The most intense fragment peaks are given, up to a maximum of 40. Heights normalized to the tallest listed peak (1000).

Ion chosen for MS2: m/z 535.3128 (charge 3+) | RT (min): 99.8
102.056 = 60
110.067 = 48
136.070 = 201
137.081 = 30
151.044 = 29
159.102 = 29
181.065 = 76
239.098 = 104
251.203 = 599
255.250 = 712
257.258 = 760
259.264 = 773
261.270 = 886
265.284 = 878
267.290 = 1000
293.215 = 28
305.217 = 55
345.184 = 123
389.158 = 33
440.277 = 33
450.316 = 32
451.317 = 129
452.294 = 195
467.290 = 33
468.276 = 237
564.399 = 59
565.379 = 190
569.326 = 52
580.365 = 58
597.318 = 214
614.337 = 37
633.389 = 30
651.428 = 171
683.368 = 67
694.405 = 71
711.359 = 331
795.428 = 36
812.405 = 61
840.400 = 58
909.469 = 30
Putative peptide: [TMTpro]-YENELSLK[TMTpro]
ID confidence: firm
Modified residues: a TMTpro tag on the N-terminus and a TMTpro tag on K8
Calculated monoisotopic mass: 1602.9114 Da
Precursor mass error: +3.2 ppm
Backbone bonds with an ion: 7 of 7
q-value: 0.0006
Residues the ladder does not order: none
Fragment matches: 451.317 = y1, 564.399 = y2, 651.428 = y3, 468.276 = b1, 597.318 = b2, 711.359 = b3, 840.400 = b4, 440.277 = a1, 569.326 = a2, 683.368 = a3, 812.405 = a4

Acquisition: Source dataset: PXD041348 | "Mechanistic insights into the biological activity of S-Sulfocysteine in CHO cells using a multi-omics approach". In terms of species, the sample is from Cricetulus griseus. Recorded for this sample: run type: fraction series; strain: CHO-K1 GS; material: cells; extract: tryptic peptides, high pH reversed-phase fraction; fraction: fraction 2. Proteolysis was carried out with trypsin. MS used: timsTOF Pro.